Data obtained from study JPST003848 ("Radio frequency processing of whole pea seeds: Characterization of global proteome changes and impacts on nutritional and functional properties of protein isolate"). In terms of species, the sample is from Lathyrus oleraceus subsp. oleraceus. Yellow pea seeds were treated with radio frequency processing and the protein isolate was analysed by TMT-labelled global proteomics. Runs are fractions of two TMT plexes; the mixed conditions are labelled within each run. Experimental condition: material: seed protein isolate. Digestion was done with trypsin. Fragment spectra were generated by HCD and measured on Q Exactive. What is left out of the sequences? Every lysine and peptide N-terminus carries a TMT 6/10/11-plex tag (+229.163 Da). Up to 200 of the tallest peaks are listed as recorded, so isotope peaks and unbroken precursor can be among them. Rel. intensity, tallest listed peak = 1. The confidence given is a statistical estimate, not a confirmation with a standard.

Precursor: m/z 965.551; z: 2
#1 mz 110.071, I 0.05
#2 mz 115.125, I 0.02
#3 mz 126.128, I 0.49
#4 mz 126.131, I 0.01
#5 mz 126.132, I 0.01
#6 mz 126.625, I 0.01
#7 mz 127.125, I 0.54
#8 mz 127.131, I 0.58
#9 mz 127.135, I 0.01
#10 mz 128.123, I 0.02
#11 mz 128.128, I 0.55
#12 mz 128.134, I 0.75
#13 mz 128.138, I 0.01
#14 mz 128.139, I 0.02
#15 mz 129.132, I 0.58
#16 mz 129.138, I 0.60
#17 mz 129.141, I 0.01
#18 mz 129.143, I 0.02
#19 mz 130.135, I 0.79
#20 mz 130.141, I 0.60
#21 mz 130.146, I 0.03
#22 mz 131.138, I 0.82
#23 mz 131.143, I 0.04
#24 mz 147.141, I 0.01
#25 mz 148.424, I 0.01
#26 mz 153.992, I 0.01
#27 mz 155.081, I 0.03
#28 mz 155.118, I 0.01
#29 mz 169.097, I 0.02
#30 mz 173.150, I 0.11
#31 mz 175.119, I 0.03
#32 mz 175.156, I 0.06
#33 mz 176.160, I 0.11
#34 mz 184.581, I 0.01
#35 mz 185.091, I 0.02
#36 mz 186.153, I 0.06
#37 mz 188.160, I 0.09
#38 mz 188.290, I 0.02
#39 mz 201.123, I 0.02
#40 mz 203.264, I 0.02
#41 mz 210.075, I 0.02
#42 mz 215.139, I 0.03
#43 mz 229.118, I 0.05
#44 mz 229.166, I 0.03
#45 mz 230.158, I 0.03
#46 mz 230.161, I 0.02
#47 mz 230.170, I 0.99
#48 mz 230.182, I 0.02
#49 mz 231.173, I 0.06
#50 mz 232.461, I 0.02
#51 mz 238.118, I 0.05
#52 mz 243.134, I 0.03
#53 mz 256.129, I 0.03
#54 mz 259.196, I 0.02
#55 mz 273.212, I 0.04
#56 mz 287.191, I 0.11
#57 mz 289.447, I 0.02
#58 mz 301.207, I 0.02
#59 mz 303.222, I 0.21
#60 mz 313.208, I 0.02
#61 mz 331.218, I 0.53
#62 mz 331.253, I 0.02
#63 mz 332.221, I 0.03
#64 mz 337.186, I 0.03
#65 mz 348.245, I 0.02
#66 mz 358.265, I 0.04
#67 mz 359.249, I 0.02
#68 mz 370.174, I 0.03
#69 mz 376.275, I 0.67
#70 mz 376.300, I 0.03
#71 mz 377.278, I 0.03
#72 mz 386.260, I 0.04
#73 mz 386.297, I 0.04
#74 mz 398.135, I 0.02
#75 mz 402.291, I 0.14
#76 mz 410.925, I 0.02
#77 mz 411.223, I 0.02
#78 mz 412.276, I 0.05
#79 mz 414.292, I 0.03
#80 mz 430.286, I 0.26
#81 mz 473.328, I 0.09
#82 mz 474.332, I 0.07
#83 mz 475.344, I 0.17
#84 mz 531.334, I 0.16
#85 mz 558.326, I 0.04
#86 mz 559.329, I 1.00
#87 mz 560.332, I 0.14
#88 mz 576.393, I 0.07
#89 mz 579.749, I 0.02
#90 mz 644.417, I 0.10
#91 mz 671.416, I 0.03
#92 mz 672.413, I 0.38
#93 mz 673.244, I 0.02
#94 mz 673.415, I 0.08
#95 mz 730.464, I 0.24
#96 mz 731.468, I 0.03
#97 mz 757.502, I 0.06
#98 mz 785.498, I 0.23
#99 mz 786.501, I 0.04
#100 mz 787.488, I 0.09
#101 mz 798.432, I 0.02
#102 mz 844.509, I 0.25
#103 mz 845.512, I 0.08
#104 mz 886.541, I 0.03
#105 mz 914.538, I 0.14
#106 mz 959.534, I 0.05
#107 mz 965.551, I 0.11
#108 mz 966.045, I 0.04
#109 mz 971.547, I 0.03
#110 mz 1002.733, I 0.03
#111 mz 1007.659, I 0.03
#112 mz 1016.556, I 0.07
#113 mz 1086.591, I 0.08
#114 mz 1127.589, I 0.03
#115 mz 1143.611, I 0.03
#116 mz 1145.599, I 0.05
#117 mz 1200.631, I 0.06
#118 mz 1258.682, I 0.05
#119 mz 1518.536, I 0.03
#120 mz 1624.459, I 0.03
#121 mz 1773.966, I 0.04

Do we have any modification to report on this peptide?
Affirmative: deamidation on N8.

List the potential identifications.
{"TVEILEGN[+0.9840]GGPGTVK": "confident"}

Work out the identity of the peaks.
tag reporter 126.128
tag reporter 126.131
tag reporter 126.132
tag reporter 127.125
tag reporter 127.131
tag reporter 127.135
tag reporter 128.123
tag reporter 128.128
tag reporter 128.134
tag reporter 128.138
tag reporter 128.139
tag reporter 129.132
tag reporter 129.138
tag reporter 129.141
tag reporter 129.143
tag reporter 130.135
tag reporter 130.141
tag reporter 130.146
tag reporter 131.138
tag reporter 131.143
internal GP 155.081
internal TV 201.123
internal EI-28 215.139
internal VE 229.118
tag ion 230.170
tag ion M+1 231.173
internal PGT-18 238.118
internal EI 243.134
internal PGT 256.129
a1 303.222
b1 331.218
b1 M+1 332.221
y1-18 358.265
y1-17 359.249
y1 376.275
y1 M+1 377.278
a2 402.291
b2-18 412.276
b2 430.286
y2 475.344
a3 531.334
b3 559.329
b3 M+1 560.332
y3 576.393
a4 644.417
b4 672.413
b4 M+1 673.415
y5 730.464
y5 M+1 731.468
a5 757.502
b5 785.498
b5 M+1 786.501
y6 787.488
y7 844.509
y7 M+1 845.512
a6 886.541
b6 914.538
y8 959.534
parent^2 965.551
parent^2 M+1 966.045
y9 1016.556
b8 1086.591
y10-18 1127.589
b9 1143.611
y10 1145.599
b10 1200.631
y11 1258.682